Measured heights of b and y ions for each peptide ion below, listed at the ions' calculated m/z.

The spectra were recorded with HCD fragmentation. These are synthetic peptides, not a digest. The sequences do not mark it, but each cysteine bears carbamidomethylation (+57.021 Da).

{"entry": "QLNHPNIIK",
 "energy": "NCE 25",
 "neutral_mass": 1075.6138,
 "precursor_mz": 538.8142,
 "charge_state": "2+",
 "moz": [147.113,242.150,260.197,356.193,361.221,373.281,409.219,418.243,474.785,487.324,493.252,584.377,721.436,817.432,835.478,930.516],
 "h": [640,200,320,80,80,80,200,240,120,40,160,1000,240,320,560,320],
 "label": ["y1","b2","y2","b3","y6++","y3","b7++","y7++","y8++","y4","b4","y5","y6","b7","y7","b8"]}

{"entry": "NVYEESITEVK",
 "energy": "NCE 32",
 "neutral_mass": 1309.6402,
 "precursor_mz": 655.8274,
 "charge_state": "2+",
 "moz": [147.113,214.119,246.181,375.224,377.182,476.271,506.225,549.272,589.356,676.388,805.430,934.473,1097.536,1196.604],
 "h": [60,440,100,40,110,200,20,20,40,170,250,340,1000,10],
 "label": ["y1","b2","y2","y3","b3","y4","b4","y9++","y5","y6","y7","y8","y9","y10"]}

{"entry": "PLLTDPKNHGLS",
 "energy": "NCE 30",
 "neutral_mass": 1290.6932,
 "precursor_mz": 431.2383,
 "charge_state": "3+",
 "moz": [106.050,110.071,211.144,219.134,324.228,328.180,376.706,413.214,425.276,434.220,484.743,527.257,537.291,540.303,597.828,655.352,752.405,867.432,968.480],
 "h": [60,30,440,40,130,10,1000,40,20,10,20,70,20,270,30,110,70,10,20],
 "label": ["y1","Imm-H","b2","y2","b3","y6++","y7++","y4","b4","y8++","y9++","y5","b10++","b5","y11++","y6","y7","y8","y9"]}

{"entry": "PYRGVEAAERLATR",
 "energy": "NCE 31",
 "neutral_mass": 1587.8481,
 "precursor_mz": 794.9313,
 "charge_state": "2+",
 "moz": [175.119,417.224,460.288,565.291,586.823,616.389,657.352,664.873,702.357,707.875,746.405,887.506,973.474,1016.548,1172.638],
 "h": [667,833,500,167,333,833,167,500,1000,1000,333,667,833,167,500],
 "label": ["y1","b3","y4","b10++","y11++","y5","b12++","y12++","b6","b13++","y13++","y8","b9","y9","y11"]}

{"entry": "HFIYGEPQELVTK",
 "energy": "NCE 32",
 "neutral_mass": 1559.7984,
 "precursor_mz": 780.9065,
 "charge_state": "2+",
 "moz": [147.113,248.160,285.135,347.229,398.219,460.313,486.732,551.254,561.282,582.301,589.356,618.303,717.414,747.346,814.467,844.399,943.509,972.457,1000.531,1101.500,1163.594,1214.584,1276.678,1313.652,1423.747],
 "h": [90,250,1000,90,260,100,30,80,80,20,60,30,10,350,330,20,30,60,160,130,260,90,300,50,90],
 "label": ["y1","y2","b2","y3","b3","y4","b8++","b9++","b4","y10++","y5","b5","y6","b6","y7","b7","y8","b8","y9","b9","y10","b10","y11","b11","y12"]}

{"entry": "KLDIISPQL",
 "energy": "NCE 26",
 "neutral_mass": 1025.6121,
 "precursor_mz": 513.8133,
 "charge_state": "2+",
 "moz": [132.102,260.160,335.710,357.213,384.237,444.245,448.266,470.297,557.329,583.381,670.413,767.466,895.525],
 "h": [250,70,20,450,20,320,60,130,70,540,1000,130,580],
 "label": ["y1","y2","b6++","y3","b7++","y4","b8++","b4","y5","b5","y6","b7","b8"]}